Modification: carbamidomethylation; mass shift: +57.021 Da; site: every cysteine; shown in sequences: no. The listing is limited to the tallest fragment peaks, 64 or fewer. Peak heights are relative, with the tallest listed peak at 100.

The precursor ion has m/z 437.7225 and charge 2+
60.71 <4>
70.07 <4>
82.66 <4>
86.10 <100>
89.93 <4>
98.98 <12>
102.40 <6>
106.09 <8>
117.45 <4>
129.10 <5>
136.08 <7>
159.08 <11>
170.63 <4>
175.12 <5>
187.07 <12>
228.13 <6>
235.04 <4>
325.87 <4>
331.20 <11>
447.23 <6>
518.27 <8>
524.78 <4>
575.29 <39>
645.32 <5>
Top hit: GEIGAGTNR
Confidence: secure, 99%
PTMs: none
Molecular formula: C34H59N13O14
Theoretical neutral mass: 873.4304 Da
Precursor mass error: +0.0 ppm
Bonds covered: 5 of 8
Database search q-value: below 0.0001
Protein: Phosphoglucomutase (BATR1942_02255, A0ABN3Z9K5)
Location: 51-59
Organism: Bacillus atrophaeus
Observed mass: 873.430 Da
Stretches of unproven order: G1-E2, G6-N8
Identified fragments: immonium L/I at 86.10; a2 at 159.08; y1 at 175.12; b2 at 187.07; y4 at 447.23; y5 at 518.27; y6 at 575.29

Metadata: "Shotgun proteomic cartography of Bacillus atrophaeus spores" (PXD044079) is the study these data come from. Biological source: Bacillus atrophaeus ATCC 9372. Conditions of this sample: strain: ATCC 9372; material: spores; extract: SDS-PAGE single band, trypsin digest. Protein cleavage by trypsin. These spectra were measured on Q Exactive HF.